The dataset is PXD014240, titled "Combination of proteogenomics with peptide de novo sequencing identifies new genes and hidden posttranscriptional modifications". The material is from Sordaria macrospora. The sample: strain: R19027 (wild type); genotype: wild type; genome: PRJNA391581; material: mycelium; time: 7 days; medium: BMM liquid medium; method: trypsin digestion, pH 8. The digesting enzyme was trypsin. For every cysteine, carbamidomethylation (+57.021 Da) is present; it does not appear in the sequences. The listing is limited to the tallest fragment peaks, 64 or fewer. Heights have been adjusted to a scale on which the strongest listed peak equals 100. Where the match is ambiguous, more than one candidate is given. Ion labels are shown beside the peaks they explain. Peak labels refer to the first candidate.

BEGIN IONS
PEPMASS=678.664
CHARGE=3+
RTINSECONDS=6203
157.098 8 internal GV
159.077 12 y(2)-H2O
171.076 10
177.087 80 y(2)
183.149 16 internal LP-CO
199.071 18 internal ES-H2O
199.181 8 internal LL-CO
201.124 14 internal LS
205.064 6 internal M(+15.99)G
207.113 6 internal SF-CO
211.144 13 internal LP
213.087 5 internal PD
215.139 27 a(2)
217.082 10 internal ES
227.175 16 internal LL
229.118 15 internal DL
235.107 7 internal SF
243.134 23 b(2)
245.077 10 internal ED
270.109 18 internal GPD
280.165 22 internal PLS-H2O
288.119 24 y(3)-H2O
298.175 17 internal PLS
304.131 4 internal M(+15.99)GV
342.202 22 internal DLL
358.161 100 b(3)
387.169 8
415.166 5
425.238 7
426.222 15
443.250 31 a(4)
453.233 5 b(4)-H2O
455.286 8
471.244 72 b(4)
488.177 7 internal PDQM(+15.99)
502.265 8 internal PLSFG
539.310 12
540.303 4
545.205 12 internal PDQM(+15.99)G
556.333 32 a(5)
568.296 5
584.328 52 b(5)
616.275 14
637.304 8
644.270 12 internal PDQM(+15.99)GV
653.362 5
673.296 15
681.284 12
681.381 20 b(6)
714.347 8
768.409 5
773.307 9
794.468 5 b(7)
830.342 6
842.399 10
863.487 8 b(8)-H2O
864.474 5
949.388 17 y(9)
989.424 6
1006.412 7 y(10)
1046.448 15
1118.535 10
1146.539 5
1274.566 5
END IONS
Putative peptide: LEDLLPLSFGPDQM(+15.99)GVESA [near certain, 99%]
Mods: oxidation on M14
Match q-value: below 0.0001
Protein: CMP/dCMP-type deaminase domain-containing protein (SMACR_12837, A0A8S8ZZ39)
Location: 161-179
Neutral mass: 2032.970 Da
Order not fixed by the main ion series: L1-E2, S8-F9, P11-E17, S18-A19